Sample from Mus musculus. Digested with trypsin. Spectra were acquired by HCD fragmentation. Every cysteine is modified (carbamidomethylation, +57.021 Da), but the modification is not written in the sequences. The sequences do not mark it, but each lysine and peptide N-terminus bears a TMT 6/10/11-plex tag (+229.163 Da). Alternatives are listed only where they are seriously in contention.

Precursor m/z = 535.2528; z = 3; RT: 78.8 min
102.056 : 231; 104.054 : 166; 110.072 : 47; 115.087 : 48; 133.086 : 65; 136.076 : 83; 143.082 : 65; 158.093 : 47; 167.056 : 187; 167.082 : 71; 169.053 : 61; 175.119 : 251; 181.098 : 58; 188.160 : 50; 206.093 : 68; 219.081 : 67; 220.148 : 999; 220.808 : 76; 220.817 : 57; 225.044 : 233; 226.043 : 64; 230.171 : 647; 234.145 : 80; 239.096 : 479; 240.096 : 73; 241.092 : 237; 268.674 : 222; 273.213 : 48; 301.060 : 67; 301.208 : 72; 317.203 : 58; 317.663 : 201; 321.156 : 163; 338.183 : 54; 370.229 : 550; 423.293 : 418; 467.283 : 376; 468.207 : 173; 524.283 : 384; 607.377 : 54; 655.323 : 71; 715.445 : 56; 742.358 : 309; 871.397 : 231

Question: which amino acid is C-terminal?
R, arginine.

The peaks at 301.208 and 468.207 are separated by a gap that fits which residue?
Gap: 166.999 | Match: serine (S) with phosphorylation | Residue mass: 166.998

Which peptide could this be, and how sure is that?
AS[+79.9663]PPAESMSVYR
Reliability: very strong, 99%

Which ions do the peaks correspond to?
y1 at 175.119 | y2 at 338.183 | y4 at 524.283 | y5 at 655.323 | y6 at 742.358 | y7 at 871.397 | b1 at 301.208 | b2 at 468.207 | y1-NH3 at 158.093 | y2-NH3 at 321.156 | b2-H3PO4 at 370.229 | b3-H3PO4 at 467.283 | a1 at 273.213 | E immonium at 102.056 | M immonium at 104.054 | Y immonium at 136.076 | tag ion at 230.171